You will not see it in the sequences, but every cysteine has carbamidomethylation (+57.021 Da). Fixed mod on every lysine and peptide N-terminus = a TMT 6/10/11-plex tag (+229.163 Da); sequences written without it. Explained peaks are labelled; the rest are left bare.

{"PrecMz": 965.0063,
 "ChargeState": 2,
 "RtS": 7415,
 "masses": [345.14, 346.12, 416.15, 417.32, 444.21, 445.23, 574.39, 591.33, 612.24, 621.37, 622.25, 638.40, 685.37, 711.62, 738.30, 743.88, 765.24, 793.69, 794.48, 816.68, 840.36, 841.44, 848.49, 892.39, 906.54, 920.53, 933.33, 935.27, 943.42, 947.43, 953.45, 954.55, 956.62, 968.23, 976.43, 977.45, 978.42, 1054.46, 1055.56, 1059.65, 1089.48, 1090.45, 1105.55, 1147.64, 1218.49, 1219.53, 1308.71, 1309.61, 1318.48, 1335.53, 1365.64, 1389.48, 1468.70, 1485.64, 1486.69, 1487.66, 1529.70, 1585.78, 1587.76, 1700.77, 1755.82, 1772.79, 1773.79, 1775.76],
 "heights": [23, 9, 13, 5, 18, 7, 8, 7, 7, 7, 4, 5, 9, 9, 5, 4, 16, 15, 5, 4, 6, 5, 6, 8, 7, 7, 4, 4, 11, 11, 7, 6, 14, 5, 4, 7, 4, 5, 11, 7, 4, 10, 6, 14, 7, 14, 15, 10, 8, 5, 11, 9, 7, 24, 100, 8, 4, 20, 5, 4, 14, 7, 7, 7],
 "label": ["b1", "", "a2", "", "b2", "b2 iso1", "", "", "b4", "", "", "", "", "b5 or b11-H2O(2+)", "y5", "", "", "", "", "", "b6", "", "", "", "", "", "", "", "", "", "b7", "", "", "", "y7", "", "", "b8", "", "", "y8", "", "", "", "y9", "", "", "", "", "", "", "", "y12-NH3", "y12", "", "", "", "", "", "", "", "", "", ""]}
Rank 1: DVPAVEITHTFWER, probability 99%
Mods: only the fixed ones; Molecular formula: C86[13C]4H134N21[15N]O25; Calculated mass: 1927.9995 Da; Explained intensity: 23%; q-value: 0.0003; Protein match: Amine oxidase [flavin-containing] A (MAOA, P21397); Stretches of unproven order: P3-A4, T10-R14

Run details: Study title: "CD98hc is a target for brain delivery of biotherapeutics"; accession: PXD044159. The sample originates from Homo sapiens. Digested with trypsin. Peptides were fragmented with CID and the spectra were recorded on Orbitrap Fusion. Fragment masses are of low resolution, good to about 0.5 m/z.